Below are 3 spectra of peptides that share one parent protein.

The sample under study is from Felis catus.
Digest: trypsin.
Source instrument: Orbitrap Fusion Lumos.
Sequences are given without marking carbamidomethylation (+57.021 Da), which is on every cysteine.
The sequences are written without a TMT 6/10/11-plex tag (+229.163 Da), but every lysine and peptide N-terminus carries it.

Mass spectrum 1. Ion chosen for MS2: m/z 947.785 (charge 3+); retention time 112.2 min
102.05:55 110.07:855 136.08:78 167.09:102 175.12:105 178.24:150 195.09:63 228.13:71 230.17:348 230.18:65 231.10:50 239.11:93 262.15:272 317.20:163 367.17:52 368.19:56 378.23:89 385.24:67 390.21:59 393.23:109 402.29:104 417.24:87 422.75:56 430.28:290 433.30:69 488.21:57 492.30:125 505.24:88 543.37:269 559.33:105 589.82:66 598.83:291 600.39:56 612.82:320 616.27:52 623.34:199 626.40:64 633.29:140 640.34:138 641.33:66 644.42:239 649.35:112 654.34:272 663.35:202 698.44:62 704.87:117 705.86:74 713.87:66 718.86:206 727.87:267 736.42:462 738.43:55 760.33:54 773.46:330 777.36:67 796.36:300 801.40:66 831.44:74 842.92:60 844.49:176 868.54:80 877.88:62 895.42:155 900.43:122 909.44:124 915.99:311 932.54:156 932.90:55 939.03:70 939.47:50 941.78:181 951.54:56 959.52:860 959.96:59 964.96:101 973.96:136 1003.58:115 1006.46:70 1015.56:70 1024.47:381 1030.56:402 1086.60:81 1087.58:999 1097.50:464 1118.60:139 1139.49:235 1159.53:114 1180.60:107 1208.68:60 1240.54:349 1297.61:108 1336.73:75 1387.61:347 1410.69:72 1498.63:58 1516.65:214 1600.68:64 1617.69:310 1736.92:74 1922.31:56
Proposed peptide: SLLTEADAGHTEFTDEVYQNESR
Confidence: 99%
Interpreted peaks:
imm E 102.05
imm H 110.07
imm Y 136.08
GH-CO internal 167.09
y1 175.12
GH internal 195.09
intact tag 230.17
TE internal 231.10
HT internal 239.11
y2 262.15
b1 317.20
AGHT internal 367.17
a2 402.29
b2 430.28
y4-NH3 488.21
y4 505.24
b3 543.37
b10²⁺ 612.82
y5-NH3 616.27
b4-H2O 626.40
y5 633.29
b4 644.42
b11-H2O²⁺ 654.34
b11²⁺ 663.35
b12-H2O²⁺ 718.86
b12²⁺ 727.87
b5 773.46
y6 796.36
b13²⁺ 801.40
b14-H2O²⁺ 842.92
b6 844.49
y14²⁺ 877.88
y7 895.42
b15-H2O²⁺ 900.43
b15²⁺ 909.44
y16-H2O²⁺ 932.90
precursor-H2O³⁺ 941.78
b7 959.52
b16-H2O²⁺ 964.96
b16²⁺ 973.96
y8-H2O 1006.46
y8 1024.47
b8 1030.56
b9 1087.58
y9 1139.49
y10 1240.54
y11 1387.61
y12-H2O 1498.63
y12 1516.65
y13-NH3 1600.68
y13 1617.69

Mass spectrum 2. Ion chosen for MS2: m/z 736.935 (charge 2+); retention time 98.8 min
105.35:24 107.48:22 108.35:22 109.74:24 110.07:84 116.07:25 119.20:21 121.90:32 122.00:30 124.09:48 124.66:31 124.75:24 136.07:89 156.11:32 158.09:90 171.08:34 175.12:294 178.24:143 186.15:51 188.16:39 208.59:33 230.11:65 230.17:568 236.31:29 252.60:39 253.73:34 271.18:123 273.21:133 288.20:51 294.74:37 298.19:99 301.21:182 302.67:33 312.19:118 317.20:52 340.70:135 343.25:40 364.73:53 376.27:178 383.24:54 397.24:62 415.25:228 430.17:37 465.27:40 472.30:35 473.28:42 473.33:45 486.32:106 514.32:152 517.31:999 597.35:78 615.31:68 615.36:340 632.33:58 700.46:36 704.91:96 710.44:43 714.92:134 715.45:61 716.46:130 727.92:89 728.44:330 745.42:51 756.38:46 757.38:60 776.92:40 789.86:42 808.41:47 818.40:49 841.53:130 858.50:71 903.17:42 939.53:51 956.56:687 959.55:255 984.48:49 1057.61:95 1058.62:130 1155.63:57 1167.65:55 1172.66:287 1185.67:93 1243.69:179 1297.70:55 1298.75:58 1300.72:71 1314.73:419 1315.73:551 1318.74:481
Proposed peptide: ANVTILDTQIR
Confidence: 99%
Interpreted peaks:
y1-NH3 158.09
y1 175.12
TQ internal 230.11
intact tag 230.17
y2-NH3 271.18
a1 273.21
y2 288.20
b1 301.21
b2-H2O 397.24
b2 415.25
a3 486.32
b3 514.32
y4 517.31
b4-H2O 597.35
y5-NH3 615.31
b4 615.36
y5 632.33
a5 700.46
b5-H2O 710.44
precursor-H2O²⁺ 727.92
b5 728.44
y6 745.42
b6 841.53
y7 858.50
b7-NH3 939.53
b7 956.56
y8 959.55
b8 1057.61
y9 1058.62
y10-NH3 1155.63
b9-H2O 1167.65
y10 1172.66
b9 1185.67
b10 1298.75

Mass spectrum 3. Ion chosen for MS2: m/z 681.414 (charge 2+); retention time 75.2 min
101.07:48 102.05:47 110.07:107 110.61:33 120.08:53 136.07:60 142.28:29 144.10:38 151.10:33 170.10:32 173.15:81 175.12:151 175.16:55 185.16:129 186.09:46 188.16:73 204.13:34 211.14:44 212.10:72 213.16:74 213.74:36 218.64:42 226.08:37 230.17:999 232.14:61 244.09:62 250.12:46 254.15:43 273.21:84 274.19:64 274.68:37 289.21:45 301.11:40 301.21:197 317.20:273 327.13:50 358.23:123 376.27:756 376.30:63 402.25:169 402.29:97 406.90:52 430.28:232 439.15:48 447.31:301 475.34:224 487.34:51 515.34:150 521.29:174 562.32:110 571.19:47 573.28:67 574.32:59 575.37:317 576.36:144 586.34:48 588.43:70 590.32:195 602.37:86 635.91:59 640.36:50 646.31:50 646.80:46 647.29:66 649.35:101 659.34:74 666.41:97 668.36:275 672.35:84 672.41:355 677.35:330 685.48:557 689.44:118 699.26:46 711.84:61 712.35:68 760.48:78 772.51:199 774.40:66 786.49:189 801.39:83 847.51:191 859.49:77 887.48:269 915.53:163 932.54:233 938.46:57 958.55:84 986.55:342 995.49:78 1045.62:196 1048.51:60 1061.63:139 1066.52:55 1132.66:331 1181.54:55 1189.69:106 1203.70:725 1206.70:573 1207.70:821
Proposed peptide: SLCSPLVK
Confidence: 99%
Interpreted peaks:
intact tag 230.17
a1 289.21
b1 317.20
y1 376.27
a2 402.29
b2 430.28
y2 475.34
a3 562.32
y3 588.43
b3 590.32
a4 649.35
b4-H2O 659.34
precursor-H2O²⁺ 672.41
b4 677.35
y4 685.48
y5 772.51
b5 774.40
a6 859.49
b6 887.48
y6 932.54
a7 958.55
b7 986.55
y7 1045.62

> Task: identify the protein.
C2 domain-containing protein (MYOF, A0ABI7XJ63).